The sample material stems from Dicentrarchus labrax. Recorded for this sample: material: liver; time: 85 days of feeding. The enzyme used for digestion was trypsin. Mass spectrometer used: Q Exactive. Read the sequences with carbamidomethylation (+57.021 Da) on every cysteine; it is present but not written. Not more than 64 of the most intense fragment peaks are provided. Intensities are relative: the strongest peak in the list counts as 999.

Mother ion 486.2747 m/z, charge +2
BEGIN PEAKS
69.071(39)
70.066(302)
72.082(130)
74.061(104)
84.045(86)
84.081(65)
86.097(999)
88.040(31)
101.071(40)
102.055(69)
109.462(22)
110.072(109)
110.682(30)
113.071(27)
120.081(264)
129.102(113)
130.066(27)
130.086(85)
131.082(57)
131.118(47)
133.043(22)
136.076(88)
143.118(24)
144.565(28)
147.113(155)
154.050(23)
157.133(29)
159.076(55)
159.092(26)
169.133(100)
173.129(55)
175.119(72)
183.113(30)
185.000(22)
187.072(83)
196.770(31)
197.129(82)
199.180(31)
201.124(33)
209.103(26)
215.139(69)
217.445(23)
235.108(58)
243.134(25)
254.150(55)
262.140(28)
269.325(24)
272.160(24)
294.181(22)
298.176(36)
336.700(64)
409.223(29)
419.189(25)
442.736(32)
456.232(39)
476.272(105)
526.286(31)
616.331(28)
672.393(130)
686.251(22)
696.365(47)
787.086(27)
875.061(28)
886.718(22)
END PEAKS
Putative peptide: EGIPVTLDK
Assignment confidence: 0.95
Alternative assignments: none
Modified residues: none | Monoisotopic mass: 970.5335 Da | Mass error: +1.4 ppm | Explained intensity: 66% | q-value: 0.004 | Protein match: RNA transcription, translation and transport factor protein (rtraf, A0A8P4KFZ1) | Residues: 175-183 | Taxon: Dicentrarchus labrax
Fragment annotation: 70.066 [imm(P)] | 72.082 [imm(V)] | 74.061 [imm(T)] | 84.045 [imm(E-H2O)] | 84.081 [imm(K-NH3)] | 86.097 [imm(L/I)] | 88.040 [imm(D)] | 102.055 [a1] | 129.102 [y1-H2O] | 130.086 [y1-NH3] | 147.113 [y1] | 159.076 [a2] | 169.133 [int. PV-CO] | 173.129 [int. VT-CO] | 183.113 [int. VT-H2O] | 187.072 [b2] | 197.129 [int. PV] | 201.124 [int. VT] | 215.139 [int. TL] | 262.140 [y2] | 272.160 [a3] | 298.176 [int. PVT] | 336.700 [y6++] | 476.272 [y4] | 526.286 [int. PVTLD] | 672.393 [y6]